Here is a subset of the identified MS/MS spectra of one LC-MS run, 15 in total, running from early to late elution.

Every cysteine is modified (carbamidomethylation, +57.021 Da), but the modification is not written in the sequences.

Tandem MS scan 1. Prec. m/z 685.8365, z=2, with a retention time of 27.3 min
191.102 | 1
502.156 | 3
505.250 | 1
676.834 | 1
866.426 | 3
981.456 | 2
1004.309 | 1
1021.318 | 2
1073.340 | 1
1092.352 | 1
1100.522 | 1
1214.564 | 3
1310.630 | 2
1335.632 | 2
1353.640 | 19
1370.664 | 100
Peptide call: RNYAPGQHGQSR 0.90
Peak assignments:
1370.664  prec
866.426  y8
1214.564  y11
981.456  b9
1100.522  y10
676.834  prec-H2O++
505.250  b4

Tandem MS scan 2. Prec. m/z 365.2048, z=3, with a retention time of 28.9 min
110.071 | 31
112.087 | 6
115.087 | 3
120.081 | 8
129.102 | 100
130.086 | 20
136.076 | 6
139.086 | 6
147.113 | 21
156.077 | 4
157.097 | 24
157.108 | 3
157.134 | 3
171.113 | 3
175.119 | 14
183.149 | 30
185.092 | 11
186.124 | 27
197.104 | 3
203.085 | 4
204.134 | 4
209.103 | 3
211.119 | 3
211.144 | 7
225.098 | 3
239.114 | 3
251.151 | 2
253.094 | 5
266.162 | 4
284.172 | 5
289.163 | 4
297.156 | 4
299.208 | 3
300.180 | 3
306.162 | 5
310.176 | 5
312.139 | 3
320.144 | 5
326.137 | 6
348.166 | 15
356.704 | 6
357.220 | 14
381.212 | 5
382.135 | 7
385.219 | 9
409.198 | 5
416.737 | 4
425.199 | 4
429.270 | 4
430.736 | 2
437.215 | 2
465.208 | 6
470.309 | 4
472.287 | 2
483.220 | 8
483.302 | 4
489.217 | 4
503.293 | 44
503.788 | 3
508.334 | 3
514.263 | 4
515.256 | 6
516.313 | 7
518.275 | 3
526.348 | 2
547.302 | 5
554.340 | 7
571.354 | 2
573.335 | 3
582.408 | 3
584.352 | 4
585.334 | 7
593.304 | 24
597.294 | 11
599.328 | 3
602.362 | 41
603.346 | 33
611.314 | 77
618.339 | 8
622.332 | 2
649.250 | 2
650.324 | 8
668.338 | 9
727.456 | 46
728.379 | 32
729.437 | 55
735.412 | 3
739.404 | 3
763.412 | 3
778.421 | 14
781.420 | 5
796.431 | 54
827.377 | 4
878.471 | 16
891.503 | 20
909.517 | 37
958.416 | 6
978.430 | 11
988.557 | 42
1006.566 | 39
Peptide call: SPIGKPETHK 0.99
Peak assignments:
129.102  y1-H2O
611.314  y5
796.431  y7
988.557  y9-H2O
1006.566  y9
909.517  y8
110.071  imm H
593.304  y5-H2O
157.097  a2
147.113  y1
891.503  y8-H2O
130.086  y1-NH3
778.421  y7-H2O
185.092  b2
385.219  y3
465.208  internal PETH
306.162  y5++
284.172  y2
547.302  prec++
266.162  y2-H2O
297.156  y5-H2O++
514.263  y4
503.788  y9++
299.208  internal IGK
739.404  y6

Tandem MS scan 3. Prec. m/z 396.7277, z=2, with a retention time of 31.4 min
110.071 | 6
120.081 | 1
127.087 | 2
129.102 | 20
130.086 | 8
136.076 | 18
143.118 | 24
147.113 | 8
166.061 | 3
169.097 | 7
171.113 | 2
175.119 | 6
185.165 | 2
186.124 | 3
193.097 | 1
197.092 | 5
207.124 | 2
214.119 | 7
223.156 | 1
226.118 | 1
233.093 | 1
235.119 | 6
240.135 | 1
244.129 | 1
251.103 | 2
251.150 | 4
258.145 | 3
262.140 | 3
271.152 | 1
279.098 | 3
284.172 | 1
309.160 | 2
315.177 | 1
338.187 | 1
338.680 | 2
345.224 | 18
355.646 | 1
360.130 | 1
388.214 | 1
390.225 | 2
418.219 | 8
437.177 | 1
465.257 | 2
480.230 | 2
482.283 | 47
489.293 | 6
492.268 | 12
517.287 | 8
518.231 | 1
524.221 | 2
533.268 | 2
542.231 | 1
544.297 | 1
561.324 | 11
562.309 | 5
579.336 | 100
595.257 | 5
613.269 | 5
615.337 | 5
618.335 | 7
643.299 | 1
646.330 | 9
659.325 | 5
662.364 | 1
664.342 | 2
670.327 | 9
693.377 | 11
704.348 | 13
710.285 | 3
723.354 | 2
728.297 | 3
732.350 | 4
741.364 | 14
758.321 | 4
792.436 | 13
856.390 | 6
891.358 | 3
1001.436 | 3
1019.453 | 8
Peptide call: VNPHGLR 0.98
Peak assignments:
579.336  y5
482.283  y4
143.118  internal GL-CO
345.224  y3
693.377  y6
214.119  b2
618.335  b6
110.071  imm H
235.119  internal PH
175.119  y1
197.092  b2-NH3
562.309  y5-NH3
186.124  a2
465.257  y4-NH3
171.113  internal GL
338.680  y6-NH3++
207.124  internal PH-CO
388.214  prec-NH3++

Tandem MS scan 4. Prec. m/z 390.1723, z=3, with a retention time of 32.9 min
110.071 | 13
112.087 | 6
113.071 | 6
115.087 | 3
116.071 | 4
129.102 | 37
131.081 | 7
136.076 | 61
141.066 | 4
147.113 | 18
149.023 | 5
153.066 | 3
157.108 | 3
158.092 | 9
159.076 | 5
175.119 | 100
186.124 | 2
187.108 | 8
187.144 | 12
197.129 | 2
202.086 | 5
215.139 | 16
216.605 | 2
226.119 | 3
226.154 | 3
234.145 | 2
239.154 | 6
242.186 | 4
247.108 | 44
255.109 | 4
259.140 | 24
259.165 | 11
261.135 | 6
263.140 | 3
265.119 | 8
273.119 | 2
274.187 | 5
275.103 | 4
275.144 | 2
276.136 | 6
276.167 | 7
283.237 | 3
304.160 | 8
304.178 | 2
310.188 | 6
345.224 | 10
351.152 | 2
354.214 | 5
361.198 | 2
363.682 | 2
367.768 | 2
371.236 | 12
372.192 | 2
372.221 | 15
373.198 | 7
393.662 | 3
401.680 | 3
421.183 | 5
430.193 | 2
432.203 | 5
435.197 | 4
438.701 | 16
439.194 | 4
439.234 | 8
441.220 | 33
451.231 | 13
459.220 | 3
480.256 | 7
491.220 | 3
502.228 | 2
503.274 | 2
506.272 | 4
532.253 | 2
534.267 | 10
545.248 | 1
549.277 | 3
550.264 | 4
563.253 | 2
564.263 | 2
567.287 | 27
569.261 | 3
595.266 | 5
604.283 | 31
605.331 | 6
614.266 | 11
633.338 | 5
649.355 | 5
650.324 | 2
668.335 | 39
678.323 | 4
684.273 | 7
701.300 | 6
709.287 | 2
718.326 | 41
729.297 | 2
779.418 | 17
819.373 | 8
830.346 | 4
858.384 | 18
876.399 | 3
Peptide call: EYGTNYHER 0.99
Peak assignments:
175.119  y1
136.076  imm Y
718.326  y5
441.220  y3
604.283  y4
858.384  y7-H2O
438.701  y7++
110.071  imm H
158.092  y1-NH3
304.160  y2
819.373  y6
265.119  a2
701.300  y5-NH3
112.087  imm R-NH3
275.103  b2-H2O
255.109  internal GTN-H2O
157.108  y1-H2O
401.680  y6-NH3++
876.399  y7
273.119  internal GTN
351.152  y5-NH3++

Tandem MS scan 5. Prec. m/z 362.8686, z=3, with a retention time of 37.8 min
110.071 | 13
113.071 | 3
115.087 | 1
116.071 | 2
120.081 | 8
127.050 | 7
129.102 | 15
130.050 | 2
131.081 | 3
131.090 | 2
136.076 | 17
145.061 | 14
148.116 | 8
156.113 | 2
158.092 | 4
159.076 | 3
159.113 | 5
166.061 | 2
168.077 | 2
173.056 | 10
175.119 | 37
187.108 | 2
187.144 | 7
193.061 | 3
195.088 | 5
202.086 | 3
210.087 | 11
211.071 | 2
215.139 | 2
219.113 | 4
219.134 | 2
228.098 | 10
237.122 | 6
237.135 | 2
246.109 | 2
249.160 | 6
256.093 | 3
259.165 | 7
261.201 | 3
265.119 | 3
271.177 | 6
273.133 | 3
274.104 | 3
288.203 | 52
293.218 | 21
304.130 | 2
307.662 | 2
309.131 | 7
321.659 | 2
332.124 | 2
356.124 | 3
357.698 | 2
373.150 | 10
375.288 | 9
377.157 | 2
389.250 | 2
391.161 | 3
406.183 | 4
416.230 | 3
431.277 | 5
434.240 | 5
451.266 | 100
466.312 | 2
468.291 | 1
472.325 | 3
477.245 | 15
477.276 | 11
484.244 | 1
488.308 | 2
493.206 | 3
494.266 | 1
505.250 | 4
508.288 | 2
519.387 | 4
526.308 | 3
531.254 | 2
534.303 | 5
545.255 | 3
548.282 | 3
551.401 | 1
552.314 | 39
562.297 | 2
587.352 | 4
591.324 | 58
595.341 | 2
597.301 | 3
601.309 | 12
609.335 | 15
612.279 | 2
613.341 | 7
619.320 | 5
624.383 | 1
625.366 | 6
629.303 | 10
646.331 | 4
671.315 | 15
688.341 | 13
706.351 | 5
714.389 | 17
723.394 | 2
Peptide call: VSSVTSHLTR 0.85
Peak assignments:
175.119  y1
714.389  y6
110.071  imm H
613.341  y5
159.113  a2
158.092  y1-NH3
526.308  y4
389.250  y3
187.108  b2
357.698  y6++
494.266  y9++

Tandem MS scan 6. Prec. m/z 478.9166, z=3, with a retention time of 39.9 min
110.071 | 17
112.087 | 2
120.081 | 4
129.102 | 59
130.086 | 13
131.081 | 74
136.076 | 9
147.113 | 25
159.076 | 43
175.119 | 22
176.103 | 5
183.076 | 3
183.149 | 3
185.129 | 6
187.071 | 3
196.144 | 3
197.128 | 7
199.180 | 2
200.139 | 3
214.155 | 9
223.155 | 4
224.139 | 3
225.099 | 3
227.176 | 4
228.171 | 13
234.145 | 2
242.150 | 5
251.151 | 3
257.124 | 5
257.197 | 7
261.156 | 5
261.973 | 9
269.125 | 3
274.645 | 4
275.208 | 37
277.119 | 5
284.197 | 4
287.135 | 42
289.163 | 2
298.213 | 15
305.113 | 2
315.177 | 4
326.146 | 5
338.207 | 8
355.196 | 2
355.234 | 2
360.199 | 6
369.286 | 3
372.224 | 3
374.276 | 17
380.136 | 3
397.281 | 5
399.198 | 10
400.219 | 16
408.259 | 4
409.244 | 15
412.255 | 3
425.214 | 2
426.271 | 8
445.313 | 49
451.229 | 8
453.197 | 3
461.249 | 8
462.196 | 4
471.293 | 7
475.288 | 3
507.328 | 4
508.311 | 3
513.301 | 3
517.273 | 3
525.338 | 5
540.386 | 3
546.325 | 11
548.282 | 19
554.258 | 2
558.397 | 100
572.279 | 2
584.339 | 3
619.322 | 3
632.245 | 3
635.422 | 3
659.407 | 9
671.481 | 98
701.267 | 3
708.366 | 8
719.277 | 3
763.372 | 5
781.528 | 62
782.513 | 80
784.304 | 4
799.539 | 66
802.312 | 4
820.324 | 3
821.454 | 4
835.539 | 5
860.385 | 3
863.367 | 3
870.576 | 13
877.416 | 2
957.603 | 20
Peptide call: LREYSNNSPLNK 0.90
Peak assignments:
131.081  y2++
129.102  y1-H2O
147.113  y1
130.086  y1-NH3
136.076  imm Y
471.293  y4
763.372  b6
261.156  y2
860.385  b7-NH3
112.087  imm R-NH3
877.416  b7

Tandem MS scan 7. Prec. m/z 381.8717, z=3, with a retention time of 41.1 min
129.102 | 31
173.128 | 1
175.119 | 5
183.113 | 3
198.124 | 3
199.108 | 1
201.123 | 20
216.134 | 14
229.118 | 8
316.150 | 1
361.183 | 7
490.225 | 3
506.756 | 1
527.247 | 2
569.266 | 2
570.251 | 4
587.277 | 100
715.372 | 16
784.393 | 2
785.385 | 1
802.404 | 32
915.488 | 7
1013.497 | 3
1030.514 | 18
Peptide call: IDLSKPEGER 0.99
Peak assignments:
587.277  y5
802.404  y7
201.123  a2
1030.514  y9
715.372  y6
216.134  internal SK
229.118  b2
361.183  y3
915.488  y8
175.119  y1
570.251  y5-NH3
490.225  y4
198.124  internal SK-H2O
1013.497  y9-NH3
784.393  y7-H2O
569.266  y5-H2O
506.756  y9-H2O++
316.150  internal DLS
785.385  y7-NH3

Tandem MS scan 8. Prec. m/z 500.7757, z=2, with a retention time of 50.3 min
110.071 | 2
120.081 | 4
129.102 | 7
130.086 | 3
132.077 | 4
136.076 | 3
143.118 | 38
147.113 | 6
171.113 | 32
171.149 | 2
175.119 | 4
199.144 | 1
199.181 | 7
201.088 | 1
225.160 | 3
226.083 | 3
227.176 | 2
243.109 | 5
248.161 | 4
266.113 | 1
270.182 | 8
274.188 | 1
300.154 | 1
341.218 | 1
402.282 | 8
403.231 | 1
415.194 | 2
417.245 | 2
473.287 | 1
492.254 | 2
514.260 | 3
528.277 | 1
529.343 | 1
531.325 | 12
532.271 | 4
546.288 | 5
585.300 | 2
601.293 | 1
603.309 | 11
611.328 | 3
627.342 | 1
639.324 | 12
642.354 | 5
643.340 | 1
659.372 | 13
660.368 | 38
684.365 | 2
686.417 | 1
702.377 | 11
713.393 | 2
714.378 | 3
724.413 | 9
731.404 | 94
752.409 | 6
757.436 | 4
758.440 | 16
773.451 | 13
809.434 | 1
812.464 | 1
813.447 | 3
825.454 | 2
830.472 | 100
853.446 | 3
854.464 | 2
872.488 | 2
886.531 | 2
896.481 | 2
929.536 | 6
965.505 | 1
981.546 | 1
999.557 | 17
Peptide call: NQVLELER 0.90
Peak assignments:
758.440  y6
659.372  y5
243.109  b2
546.288  y4
175.119  y1
226.083  b2-NH3
417.245  y3
528.277  y4-H2O

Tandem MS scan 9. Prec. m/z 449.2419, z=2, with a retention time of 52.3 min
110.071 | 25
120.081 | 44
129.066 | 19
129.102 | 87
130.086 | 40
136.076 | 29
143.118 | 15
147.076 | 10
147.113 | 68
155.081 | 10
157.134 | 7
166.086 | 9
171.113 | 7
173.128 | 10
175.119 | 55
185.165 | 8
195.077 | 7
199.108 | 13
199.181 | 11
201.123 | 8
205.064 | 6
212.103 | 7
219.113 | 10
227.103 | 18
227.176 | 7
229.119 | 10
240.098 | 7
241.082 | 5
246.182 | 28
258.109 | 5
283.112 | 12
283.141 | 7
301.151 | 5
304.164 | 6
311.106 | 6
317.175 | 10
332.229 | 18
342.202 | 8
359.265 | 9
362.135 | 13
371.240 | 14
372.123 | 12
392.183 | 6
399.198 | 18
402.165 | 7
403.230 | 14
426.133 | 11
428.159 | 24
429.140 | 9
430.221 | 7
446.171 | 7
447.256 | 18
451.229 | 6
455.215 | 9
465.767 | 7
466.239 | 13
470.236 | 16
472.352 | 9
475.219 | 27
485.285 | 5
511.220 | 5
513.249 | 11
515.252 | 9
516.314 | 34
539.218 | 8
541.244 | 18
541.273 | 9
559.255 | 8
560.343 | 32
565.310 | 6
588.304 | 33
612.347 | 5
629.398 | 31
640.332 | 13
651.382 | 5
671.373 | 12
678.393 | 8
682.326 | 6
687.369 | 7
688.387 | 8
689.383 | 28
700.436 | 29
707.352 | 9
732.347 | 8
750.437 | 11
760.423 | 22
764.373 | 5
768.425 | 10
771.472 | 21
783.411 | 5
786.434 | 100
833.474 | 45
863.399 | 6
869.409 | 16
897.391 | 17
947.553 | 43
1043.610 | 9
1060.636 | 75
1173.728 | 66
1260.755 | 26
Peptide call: M(+15.99)YDIIVK 0.90
Peak assignments:
129.102  y1-H2O
147.113  y1
130.086  y1-NH3
588.304  b5-CH4SO
136.076  imm Y
246.182  y2
475.219  b4-CH4SO
362.135  b3-CH4SO
283.112  a2
750.437  y6
426.133  b3
472.352  y4
359.265  y3
539.218  b4
687.369  b6-CH4SO
311.106  b2
511.220  a4

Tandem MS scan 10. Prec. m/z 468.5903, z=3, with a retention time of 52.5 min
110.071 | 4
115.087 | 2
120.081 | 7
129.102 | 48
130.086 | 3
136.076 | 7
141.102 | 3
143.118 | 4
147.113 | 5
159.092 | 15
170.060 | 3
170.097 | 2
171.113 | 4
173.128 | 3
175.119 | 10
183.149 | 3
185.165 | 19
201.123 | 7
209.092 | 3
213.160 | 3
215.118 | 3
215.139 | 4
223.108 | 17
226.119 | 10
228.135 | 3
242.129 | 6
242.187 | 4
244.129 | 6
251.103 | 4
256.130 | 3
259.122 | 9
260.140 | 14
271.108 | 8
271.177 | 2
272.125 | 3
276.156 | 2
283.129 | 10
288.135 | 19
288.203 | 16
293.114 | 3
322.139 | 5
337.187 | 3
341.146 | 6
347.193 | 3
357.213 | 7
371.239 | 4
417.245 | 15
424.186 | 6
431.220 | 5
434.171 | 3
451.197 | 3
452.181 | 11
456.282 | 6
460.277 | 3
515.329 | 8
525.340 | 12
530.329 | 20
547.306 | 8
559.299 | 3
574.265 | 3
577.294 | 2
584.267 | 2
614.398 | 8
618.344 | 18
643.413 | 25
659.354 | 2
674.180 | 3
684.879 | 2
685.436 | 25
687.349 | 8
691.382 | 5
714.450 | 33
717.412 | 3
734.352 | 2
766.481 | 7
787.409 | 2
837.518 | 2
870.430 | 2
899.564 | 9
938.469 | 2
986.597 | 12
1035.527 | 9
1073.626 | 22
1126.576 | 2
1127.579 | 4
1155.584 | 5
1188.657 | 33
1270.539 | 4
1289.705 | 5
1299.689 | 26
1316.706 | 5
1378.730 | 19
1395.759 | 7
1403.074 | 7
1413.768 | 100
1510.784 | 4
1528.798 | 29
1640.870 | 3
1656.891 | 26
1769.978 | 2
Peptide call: MNKAELVASIAEK 0.90
Peak assignments:
129.102  y1-H2O
618.344  y6
687.349  b6
547.306  y5
147.113  y1
347.193  y3
460.277  y4
717.412  y7
130.086  y1-NH3
574.265  b5
276.156  y2
659.354  a6
Likely also present: VAGAIPPALK, 2+, precursor 468.80. Ions: b2 171.113, b3 228.135, y5 525.340, y8 766.481, y9 837.518

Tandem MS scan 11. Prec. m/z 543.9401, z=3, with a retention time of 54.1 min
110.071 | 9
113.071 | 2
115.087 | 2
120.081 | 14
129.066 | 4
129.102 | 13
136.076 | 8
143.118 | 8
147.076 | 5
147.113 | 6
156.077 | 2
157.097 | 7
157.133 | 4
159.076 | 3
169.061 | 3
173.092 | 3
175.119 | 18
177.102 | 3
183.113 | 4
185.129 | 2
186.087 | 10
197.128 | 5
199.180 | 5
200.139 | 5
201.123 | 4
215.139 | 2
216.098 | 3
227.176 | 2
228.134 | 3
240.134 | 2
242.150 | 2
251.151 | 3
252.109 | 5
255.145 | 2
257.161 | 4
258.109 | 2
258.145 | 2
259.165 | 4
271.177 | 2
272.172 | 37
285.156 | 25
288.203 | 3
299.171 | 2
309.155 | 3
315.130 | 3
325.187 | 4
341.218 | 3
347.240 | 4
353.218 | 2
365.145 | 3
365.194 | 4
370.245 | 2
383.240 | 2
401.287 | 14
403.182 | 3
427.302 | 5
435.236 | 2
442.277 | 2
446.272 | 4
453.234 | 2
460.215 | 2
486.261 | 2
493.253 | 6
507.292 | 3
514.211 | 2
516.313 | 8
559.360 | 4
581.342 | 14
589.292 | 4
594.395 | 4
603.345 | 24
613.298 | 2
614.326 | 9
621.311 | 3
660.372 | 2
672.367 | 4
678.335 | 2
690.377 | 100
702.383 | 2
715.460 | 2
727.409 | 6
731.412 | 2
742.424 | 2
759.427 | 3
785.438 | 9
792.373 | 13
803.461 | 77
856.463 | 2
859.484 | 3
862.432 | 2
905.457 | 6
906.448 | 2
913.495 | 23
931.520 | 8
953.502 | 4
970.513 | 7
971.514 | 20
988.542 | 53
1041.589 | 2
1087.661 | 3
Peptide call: EAGITGMGGAGFPTHVK 0.90
Peak assignments:
913.495  y9
581.342  y5
120.081  imm F
129.102  y1-H2O
110.071  imm H
785.438  y7
970.513  y10
147.113  y1
953.502  y10-NH3
621.311  y13-H2O++
173.092  a2
383.240  y3
856.463  y8
678.335  y14-NH3++
258.109  b3
Likely also present: VGQLSSDLIR, 2+, precursor 544.31. Ions: b2 157.097, y1 175.119, b3 285.156, y2 288.203, y3 401.287, y4 516.313, y5 603.345, y6 690.377, y7 803.461, y8 931.520, y9 988.542

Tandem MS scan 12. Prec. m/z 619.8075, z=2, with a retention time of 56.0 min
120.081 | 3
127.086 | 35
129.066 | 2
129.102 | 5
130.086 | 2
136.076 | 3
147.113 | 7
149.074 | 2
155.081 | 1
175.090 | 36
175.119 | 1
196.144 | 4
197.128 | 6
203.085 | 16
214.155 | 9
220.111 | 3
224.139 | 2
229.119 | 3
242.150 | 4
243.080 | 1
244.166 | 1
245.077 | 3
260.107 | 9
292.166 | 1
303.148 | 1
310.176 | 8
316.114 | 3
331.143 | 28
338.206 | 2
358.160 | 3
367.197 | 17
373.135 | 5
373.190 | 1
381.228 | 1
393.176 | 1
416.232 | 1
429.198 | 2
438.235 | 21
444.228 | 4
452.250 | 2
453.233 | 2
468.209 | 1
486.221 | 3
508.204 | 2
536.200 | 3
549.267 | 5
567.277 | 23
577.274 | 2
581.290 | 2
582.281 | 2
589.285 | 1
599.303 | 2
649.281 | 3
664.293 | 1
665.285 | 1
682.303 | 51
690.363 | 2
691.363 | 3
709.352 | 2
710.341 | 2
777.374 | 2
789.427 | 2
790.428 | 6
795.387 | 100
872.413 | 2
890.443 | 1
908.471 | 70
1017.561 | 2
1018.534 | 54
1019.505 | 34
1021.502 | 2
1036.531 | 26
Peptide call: AMQILDEAGYK 0.99
Peak assignments:
795.387  y7
908.471  y8
682.303  y6
175.090  a2
1019.505  y9-NH3
331.143  b3
1036.531  y9
567.277  y5
438.235  y4
367.197  y3
203.085  b2
260.107  internal MQ
214.155  internal QI-CO
310.176  y2
147.113  y1
373.135  internal DEAG
549.267  y5-H2O
129.102  y1-H2O
444.228  b4
242.150  internal QI
229.119  internal LD
136.076  imm Y
316.114  internal DEA
358.160  internal LDE
245.077  internal DE
130.086  y1-NH3
429.198  internal LDEA
777.374  y7-H2O
872.413  b8
129.066  internal AG
303.148  a3
416.232  a4
292.166  y2-H2O
664.293  y6-H2O
373.190  internal MQI

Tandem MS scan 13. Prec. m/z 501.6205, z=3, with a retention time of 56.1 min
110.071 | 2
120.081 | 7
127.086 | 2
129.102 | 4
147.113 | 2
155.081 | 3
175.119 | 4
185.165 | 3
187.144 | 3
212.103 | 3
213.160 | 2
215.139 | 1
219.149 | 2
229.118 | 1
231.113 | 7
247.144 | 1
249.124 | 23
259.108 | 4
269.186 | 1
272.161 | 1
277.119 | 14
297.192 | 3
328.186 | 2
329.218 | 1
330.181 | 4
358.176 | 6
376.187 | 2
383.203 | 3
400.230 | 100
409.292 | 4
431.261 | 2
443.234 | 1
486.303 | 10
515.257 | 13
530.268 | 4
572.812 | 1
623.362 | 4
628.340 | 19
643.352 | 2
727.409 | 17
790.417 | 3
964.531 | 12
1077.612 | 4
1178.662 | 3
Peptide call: GPGITLGGNIHPTLR 0.99
Peak assignments:
964.531  y9
486.303  y4
623.362  y5
1077.612  y10
175.119  y1
1178.662  y11
212.103  b3
155.081  b2
127.086  a2
110.071  imm H

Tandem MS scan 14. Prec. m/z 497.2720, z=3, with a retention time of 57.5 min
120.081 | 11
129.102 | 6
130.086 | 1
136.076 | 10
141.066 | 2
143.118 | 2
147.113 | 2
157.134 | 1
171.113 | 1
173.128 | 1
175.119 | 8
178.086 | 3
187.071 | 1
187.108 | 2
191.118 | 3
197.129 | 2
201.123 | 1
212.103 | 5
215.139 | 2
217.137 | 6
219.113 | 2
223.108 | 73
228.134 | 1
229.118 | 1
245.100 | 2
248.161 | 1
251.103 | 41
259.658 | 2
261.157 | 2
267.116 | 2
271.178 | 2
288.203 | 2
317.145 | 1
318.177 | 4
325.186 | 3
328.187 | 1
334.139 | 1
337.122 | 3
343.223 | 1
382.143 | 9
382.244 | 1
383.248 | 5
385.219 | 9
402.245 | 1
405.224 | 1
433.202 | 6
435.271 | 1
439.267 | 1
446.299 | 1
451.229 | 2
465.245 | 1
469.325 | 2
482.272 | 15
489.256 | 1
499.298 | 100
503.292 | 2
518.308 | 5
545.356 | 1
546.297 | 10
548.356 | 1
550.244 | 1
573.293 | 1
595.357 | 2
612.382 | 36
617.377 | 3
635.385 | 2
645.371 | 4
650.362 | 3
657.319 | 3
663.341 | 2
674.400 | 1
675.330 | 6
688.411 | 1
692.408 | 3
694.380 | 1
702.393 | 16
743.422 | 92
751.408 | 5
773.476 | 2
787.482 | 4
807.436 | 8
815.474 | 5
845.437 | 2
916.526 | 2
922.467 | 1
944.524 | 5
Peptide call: FREIVGLEIDGNK 0.90
Peak assignments:
702.393  b6
120.081  imm F
433.202  y4
675.330  y6
129.102  y1-H2O
944.524  b8
815.474  b7
787.482  a7
318.177  y3
645.371  b5
617.377  a5
657.319  y6-H2O
147.113  y1
845.437  y8
663.341  b12-H2O++
916.526  a8
261.157  y2
674.400  a6
130.086  y1-NH3
405.224  a3

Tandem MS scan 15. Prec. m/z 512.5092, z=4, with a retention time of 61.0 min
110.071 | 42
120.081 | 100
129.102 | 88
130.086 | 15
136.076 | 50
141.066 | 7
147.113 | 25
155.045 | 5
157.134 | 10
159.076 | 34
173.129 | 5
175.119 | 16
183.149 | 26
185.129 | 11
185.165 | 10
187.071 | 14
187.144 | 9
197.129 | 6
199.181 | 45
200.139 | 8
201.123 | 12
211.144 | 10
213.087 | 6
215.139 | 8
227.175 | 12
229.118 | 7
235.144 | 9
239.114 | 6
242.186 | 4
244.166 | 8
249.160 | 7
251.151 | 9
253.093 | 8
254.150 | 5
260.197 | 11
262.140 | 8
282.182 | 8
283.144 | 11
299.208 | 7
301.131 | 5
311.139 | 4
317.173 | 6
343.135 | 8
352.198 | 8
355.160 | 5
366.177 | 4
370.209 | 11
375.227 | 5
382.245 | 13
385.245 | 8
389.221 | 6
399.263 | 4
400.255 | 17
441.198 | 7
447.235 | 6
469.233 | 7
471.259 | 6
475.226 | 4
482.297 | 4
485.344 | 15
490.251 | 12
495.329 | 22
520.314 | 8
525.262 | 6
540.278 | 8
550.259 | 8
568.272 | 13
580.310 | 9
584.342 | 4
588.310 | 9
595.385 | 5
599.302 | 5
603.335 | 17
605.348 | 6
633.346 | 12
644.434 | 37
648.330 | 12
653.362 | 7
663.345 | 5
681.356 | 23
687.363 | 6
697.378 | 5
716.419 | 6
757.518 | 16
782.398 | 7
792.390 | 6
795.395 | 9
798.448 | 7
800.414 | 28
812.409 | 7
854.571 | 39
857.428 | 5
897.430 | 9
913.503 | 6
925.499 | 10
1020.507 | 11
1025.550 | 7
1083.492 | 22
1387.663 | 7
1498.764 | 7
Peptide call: KGAMHIGSDADFTIIDLDK 0.99
Peak assignments:
120.081  b3-H2O++
129.102  y1-H2O
110.071  imm H
147.113  y1
1083.492  b11
603.335  y5
130.086  y1-NH3
490.251  y4
897.430  b9
262.140  y2
782.398  b8
716.419  y6
525.262  b5
375.227  y3

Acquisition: Digestion of the proteins employed trypsin. MS/MS acquired on Orbitrap Exploris 480.